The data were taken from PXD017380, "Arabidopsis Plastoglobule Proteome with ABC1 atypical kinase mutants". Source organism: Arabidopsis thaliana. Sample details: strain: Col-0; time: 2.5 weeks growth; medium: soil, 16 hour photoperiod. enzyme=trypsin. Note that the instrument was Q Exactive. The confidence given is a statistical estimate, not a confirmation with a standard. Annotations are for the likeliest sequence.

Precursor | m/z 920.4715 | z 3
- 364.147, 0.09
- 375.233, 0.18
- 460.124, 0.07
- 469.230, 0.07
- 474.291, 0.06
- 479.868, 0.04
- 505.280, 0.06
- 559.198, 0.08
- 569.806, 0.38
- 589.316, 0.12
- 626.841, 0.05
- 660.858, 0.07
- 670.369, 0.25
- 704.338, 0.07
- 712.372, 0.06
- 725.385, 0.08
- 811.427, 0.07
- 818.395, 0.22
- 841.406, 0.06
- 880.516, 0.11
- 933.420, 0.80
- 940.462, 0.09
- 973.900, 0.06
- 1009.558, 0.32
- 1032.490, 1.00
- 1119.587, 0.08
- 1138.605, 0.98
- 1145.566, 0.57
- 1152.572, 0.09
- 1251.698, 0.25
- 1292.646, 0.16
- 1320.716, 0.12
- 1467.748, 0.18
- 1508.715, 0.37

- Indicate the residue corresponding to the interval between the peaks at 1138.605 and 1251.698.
  Between the peaks lies a gap of 113.093, matching leucine or isoleucine (L/I), for which the residue mass is 113.084.

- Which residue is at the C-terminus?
  Lysine, K.

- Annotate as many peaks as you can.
  474.291 y4, 589.316 y5, 704.338 y6, 818.395 y7, 933.420 y8, 1032.490 y9, 1145.566 y10, 1292.646 y11, 1508.715 y13, 940.462 y16^2+, 670.369 b6, 880.516 b8, 1009.558 b9, 505.280 b9^2+, 1138.605 b10, 569.806 b10^2+, 1251.698 b11, 1467.748 b13, 1320.716 b12-H2O, 660.858 b12-H2O^2+, 725.385 b13-H2O^2+, 469.230 EPLE internal

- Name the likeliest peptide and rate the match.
  VVVKDEPLEEISEFLVDNDDVLDK
Posterior probability: 0.99

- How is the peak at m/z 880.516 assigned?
  The identity of the m/z 880.516 peak is b8: the first 8 residues (VVVKDEPL), charge 1+.

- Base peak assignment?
  m/z 1032.490 represents y9, namely the last 9 residues (VDNDDVLDK), charge 1+.